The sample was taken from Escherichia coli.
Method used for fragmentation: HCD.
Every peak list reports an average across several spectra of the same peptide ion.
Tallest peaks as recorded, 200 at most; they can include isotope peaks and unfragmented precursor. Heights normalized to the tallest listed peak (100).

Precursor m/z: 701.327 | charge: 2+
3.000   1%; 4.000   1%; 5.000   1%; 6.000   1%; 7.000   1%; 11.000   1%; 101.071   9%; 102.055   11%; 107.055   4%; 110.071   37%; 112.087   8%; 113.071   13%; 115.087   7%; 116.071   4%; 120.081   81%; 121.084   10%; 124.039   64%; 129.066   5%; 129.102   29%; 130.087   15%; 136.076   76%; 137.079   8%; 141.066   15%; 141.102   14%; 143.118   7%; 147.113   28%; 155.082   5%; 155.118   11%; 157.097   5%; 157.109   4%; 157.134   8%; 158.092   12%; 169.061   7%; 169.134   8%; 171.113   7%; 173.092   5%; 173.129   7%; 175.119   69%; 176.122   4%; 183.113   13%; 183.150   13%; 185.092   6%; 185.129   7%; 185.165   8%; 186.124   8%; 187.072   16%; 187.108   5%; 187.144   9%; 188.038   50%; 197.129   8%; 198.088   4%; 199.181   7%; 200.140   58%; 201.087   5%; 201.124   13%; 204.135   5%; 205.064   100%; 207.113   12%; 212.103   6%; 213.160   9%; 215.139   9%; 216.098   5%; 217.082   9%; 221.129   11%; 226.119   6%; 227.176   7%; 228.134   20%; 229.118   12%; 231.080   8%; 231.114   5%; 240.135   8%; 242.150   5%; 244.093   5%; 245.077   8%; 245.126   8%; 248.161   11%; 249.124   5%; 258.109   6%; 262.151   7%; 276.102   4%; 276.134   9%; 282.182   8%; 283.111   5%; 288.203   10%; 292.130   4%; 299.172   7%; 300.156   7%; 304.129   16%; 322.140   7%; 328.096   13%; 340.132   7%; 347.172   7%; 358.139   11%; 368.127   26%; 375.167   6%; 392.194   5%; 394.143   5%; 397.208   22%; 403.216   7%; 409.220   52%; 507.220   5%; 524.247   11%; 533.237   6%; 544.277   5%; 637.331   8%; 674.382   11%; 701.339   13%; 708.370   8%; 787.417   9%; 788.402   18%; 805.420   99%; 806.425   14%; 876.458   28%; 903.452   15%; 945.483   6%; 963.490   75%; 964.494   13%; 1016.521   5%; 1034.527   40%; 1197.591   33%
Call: GM[+15.9949]YASAPALDFSR, 0.99
Mods: oxidation on M2 | Chemical formula: C61H92N16O20S | Monoisotopic mass: 1400.6395 Da | Intensity explained: 56% | Cleavages seen: 11 of 12 | Source protein: D-tagatose-1,6-bisphosphate aldolase subunit GatY (gatY, P0C8J6) | Organism: Escherichia coli | Order not shown by the fragments: G1-M2
Peaks accounted for:
205.064	b2
805.420	y7
120.081	immonium F
136.076	immonium Y
963.490	y9
175.119	y1
409.220	y3
1034.527	y10
1197.591	y11
876.458	y8
368.127	b3
397.208	int(PALD)
788.402	y7-17
304.129	b3-64
141.066	b2-64
806.425	y7 isotope
201.124	int(LD-28)
964.494	y9 isotope
229.118	int(LD)
158.092	y1-17
524.247	y4
121.084	immonium F isotope
787.417	y7-18
708.370	y6
112.087	immonium R-17
157.134	int(AL-28)
637.331	y5
245.126	y2-17
137.079	immonium Y isotope
282.182	int(PAL)
240.135	int(APA)
300.156	int(ALD)
403.216	y7^2+
322.140	int(YAS)
340.132	a3
262.151	y2
185.129	int(AL)
375.167	b4-64
533.237	b6-64
945.483	y9-18
1016.521	y10-18
507.220	y4-17
392.194	y3-17
544.277	int(PALDF)
176.122	y1 isotope
157.109	y1-18